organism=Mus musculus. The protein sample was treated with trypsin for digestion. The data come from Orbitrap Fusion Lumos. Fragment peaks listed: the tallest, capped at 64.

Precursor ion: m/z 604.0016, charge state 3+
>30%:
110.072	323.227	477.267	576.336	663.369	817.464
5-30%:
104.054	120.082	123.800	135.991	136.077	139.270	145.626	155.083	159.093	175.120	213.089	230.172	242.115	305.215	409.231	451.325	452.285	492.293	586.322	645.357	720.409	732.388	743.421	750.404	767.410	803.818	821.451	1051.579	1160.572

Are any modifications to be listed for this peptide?
Yes, modified as follows: a TMTpro tag on the N-terminus.

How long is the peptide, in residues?
The peptide is 15 residues long.

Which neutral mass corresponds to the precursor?
By the relation M = (m/z − 1.00728) × 3, M is 1808.983 Da.

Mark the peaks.
- 120.082: imm. F
- 175.120: y(1)
- 213.089: int PD
- 305.215: cleaved tag
- 409.231: y(7) 2+
- 477.267: b(2)
- 492.293: y(4)
- 576.336: b(3)
- 645.357: b(4)-H2O
- 663.369: b(4)
- 720.409: y(6)
- 732.388: b(5)-H2O
- 750.404: b(5)
- 817.464: y(7)

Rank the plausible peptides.
[+304.2071]-GDVSSATAPDLGFLR
Chance of being right: 0.90

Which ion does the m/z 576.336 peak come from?
Peak at m/z 576.336, assigned b(3): the first 3 residues (GDV), charge 1+.

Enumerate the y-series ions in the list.
y1, y4, y6 and y7.